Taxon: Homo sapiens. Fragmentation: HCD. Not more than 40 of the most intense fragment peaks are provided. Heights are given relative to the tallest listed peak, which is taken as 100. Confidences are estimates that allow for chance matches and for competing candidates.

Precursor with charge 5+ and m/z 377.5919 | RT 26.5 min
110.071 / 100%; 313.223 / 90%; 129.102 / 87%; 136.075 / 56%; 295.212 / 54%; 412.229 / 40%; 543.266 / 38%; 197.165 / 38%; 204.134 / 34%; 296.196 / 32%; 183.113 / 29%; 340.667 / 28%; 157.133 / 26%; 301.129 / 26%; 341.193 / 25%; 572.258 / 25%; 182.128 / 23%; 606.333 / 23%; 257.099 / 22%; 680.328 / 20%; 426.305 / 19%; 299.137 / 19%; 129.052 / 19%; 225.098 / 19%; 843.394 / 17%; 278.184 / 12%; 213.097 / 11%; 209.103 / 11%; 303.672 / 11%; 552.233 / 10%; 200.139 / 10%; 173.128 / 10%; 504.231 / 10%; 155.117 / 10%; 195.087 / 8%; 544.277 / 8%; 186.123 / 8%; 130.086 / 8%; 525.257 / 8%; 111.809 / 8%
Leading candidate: KALLNNSHYYHMAHGK
P(correct): 99%
Modified residues: none
Theoretical neutral mass: 1882.9261 Da
Precursor mass error: -1.6 ppm
Backbone bonds with an ion: 10 of 15
Species: Homo sapiens
Precursor neutral mass: 1882.923 Da
Stretches of unproven order: K1-A2, N5-S7, H8-Y9, G15-K16
Explained peaks:
m/z 110.071: imm. H
m/z 129.102: y1-18
m/z 130.086: y1-17
m/z 136.075: imm. Y
m/z 182.128: b2-18
m/z 183.113: b2-17
m/z 186.123: y2-18
m/z 195.087: int HG
m/z 200.139: b2
m/z 204.134: y2
m/z 209.103: int AH
m/z 225.098: int SH
m/z 295.212: b3-18
m/z 296.196: b3-17
m/z 301.129: int HY
m/z 313.223: b3
m/z 340.667: y6(2+)
m/z 341.193: y3
m/z 412.229: y4
m/z 426.305: b4
m/z 543.266: y5
m/z 572.258: y9(2+)
m/z 680.328: y6
m/z 843.394: y7